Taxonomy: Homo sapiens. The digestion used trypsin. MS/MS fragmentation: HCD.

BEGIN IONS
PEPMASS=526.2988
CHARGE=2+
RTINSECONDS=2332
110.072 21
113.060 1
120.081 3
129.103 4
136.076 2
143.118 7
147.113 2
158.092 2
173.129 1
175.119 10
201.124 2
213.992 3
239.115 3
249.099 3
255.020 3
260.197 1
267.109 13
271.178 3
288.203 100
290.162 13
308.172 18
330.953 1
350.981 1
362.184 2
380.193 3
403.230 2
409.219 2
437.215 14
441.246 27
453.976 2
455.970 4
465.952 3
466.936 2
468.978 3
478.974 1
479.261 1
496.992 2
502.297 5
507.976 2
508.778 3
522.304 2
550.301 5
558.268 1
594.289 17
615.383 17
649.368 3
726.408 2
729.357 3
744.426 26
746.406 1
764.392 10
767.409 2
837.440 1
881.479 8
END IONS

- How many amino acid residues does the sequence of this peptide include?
  A total of 9 residues.

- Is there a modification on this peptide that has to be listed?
  No, none.

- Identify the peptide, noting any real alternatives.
    GIHELVDIR	99%

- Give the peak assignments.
  288.203 (y2) | 441.246 (y7++) | 744.426 (y6) | 110.072 (Imm-H) | 308.172 (b3) | 615.383 (y5) | 437.215 (b4) | 290.162 (b3-H2O) | 267.109 (internal-HE) | 764.392 (b7) | 175.119 (y1) | 881.479 (y7) | 143.118 (a2) | 550.301 (b5) | 502.297 (y4) | 649.368 (b6) | 380.193 (internal-IHE) | 239.115 (internal-HE-CO) | 271.178 (y2-NH3) | 249.099 (internal-HE-H2O) | 409.219 (a4) | 403.230 (y3) | 522.304 (a5) | 158.092 (y1-NH3) | 362.184 (internal-IHE-H2O) | 479.261 (internal-HELV)

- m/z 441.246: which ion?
  The signal at m/z 441.246 is annotated y7++: the last 7 residues (HELVDIR), charge 2+.

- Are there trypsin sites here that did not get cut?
  Missed cleavages: none.

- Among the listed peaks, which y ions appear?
  y1, y2, y3, y4, y5, y6 and y7.

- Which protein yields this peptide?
  Bromodomain-containing protein 8 (BRD8, Q9H0E9), residues 494 to 502.